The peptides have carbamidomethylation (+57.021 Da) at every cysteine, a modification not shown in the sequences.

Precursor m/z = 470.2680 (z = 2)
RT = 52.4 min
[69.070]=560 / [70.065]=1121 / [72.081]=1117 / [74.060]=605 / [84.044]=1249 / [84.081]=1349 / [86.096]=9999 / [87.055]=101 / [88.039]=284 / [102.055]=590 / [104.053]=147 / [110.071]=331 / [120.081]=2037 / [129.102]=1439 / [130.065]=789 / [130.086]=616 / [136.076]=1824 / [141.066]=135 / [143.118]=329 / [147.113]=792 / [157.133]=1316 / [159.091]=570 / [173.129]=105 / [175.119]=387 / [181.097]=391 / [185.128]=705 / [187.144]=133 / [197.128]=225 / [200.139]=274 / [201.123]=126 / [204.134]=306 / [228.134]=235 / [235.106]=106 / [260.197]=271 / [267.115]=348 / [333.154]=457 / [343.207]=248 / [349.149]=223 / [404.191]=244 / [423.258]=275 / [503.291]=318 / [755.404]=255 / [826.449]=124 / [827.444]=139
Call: IAFNAYLK (confident, 98%)
Modifications: none
Elemental formula: C46H70N10O11
Calculated monoisotopic mass: 938.5226 Da
Share of listed intensity explained: 67%
Bond coverage: 5 of 7
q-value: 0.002
Precursor neutral mass: 938.521 Da
Marked peaks: 84.081: K-NH3 immonium; 86.096: L/I immonium; 87.055: N immonium; 120.081: F immonium; 129.102: y1-H2O; 130.086: y1-NH3; 136.076: Y immonium; 147.113: y1; 157.133: a2; 185.128: b2; 235.106: internal AY; 260.197: y2; 333.154: internal AFN; 349.149: internal NAY; 404.191: internal AFNA; 423.258: y3; 755.404: y6; 826.449: y7

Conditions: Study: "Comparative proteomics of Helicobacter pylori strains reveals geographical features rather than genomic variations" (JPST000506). Conditions of this sample: organism: Helicobacter pylori. Digested with trypsin.